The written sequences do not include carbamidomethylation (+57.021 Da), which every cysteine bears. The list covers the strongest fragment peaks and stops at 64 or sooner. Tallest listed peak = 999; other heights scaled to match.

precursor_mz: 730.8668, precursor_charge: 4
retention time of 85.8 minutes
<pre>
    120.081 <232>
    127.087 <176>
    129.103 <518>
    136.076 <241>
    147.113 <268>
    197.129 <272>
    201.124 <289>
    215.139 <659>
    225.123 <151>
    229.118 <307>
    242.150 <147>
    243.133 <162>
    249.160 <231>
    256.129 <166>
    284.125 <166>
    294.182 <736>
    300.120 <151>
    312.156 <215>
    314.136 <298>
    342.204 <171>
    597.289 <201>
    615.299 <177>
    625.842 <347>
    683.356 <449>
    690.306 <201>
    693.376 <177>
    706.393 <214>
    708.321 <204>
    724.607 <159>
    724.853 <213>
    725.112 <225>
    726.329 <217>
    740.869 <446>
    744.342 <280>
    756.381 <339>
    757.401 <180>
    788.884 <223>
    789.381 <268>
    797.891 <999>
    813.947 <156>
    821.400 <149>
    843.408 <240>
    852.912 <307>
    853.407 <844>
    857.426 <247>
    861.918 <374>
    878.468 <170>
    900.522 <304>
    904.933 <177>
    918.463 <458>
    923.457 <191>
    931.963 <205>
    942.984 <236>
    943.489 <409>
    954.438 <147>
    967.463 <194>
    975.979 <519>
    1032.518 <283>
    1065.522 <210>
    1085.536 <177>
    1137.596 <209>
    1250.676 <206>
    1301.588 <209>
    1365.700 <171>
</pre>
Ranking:
1) EISPDTTLLDLQNN(deam)DISELRKDDFK, probability 0.95
Formula: C125H202N32O48; Share of listed intensity explained: 64%; Cleavages seen: 13 of 24; Residues whose order the peaks leave open: E1-I2, S3-T7, S17-D23
Fragment assignments: 120.081 immonium F; 129.103 y(1)-H2O; 147.113 y(1); 201.124 IS internal; 215.139 a(2); 225.123 b(2)-H2O; 229.118 LD internal; 242.150 LQ internal; 243.133 b(2); 294.182 y(2); 300.120 SPD internal; 312.156 b(3)-H2O; 314.136 PDT internal; 342.204 LLD internal; 625.842 y(10)++; 683.356 y(11)++; 726.329 b(7)-H2O; 740.869 y(12)++; 744.342 b(7); 788.884 y(13)-H2O++; 789.381 y(13)-NH3++; 797.891 y(13)++; 852.912 y(14)-H2O++; 853.407 y(14)-NH3++; 857.426 b(8); 861.918 y(14)++; 918.463 y(15)++; 967.463 y(16)-NH3++; 975.979 y(16)++; 1032.518 y(17)++; 1085.536 b(10); 1137.596 y(9); 1250.676 y(10); 1365.700 y(11)

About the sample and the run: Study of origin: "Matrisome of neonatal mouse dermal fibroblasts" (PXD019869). The sample was sourced from Mus musculus. Sample conditions: material: extracellular matrix deposited by neonatal dermal fibroblasts; genotype: wild type; extract: decellularized matrix, urea solubilized, deglycosylated, Lys-C/trypsin digest. The digestion used trypsin. The data come from LTQ Orbitrap Velos.